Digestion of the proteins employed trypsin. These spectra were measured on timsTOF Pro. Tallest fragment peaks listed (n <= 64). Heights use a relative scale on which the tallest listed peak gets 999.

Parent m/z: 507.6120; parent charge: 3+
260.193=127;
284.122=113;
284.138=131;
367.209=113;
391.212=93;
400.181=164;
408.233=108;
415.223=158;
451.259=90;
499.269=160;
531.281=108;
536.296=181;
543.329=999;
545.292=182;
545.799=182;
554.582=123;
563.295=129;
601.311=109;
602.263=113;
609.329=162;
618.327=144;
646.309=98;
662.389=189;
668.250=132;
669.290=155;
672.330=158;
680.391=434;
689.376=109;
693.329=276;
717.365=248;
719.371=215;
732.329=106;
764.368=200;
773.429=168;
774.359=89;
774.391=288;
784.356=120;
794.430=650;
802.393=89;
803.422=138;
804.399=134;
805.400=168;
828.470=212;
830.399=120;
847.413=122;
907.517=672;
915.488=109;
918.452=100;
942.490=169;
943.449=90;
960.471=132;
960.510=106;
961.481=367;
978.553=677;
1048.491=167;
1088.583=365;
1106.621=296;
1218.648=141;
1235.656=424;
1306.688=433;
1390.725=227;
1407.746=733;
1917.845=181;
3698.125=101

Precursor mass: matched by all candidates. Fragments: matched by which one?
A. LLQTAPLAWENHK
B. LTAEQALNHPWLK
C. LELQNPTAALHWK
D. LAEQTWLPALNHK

Which one? B, LTAEQALNHPWLK. Matched b and y ions stand at 1 for A, 12 for B, 1 for C and 2 for D.

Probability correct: 0.99
Assignments:
m/z 260.193: y2
m/z 284.138: int PW
m/z 400.181: int AEQA
m/z 415.223: b4
m/z 543.329: y4
m/z 545.292: y9-NH3++
m/z 609.329: y10-H2O++
m/z 618.327: y10++
m/z 680.391: y5
m/z 794.430: y6
m/z 907.517: y7
m/z 961.481: b9-NH3
m/z 978.553: y8
m/z 1106.621: y9
m/z 1218.648: y10-NH3
m/z 1235.656: y10
m/z 1306.688: y11
m/z 1390.725: y12-NH3
m/z 1407.746: y12